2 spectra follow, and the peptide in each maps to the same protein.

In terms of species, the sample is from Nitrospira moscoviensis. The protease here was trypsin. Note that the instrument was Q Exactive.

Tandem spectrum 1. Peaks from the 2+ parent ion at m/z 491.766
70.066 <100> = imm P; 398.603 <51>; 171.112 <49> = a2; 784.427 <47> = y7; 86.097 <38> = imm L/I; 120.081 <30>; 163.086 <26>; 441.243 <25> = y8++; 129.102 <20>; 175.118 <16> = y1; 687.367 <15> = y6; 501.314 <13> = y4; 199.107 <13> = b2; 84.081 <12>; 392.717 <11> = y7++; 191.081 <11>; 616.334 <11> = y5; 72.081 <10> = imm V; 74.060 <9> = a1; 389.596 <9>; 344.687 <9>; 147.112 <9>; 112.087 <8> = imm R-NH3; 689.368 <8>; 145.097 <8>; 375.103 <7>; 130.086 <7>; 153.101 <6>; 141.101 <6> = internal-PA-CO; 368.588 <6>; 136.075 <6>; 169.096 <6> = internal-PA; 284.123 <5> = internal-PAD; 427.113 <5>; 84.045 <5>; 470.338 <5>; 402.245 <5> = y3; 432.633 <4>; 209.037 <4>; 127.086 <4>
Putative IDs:
* TPPADVINR, probability 99%

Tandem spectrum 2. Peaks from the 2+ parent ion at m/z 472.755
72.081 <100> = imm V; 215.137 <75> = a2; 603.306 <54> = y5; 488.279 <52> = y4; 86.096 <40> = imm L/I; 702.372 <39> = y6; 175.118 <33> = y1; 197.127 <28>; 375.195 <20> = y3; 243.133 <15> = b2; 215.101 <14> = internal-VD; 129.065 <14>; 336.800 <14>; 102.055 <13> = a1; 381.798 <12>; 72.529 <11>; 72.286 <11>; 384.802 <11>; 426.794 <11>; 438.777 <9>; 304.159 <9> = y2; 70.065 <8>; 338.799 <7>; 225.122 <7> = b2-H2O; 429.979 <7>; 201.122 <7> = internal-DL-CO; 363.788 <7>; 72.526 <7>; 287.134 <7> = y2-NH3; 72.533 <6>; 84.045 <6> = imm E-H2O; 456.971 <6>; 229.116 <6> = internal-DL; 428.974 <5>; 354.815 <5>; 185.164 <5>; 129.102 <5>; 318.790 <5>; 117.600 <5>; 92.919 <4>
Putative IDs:
* EIVDLAER, probability 99%

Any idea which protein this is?
Dihydrolipoamide acetyltransferase component of pyruvate dehydrogenase complex (NITMOv2_0058, A0A0K2G6E4).

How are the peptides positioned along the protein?
TPPADVINR (103-111), EIVDLAER (298-305).

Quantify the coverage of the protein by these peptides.
Out of 404 residues, 17; that is 4%.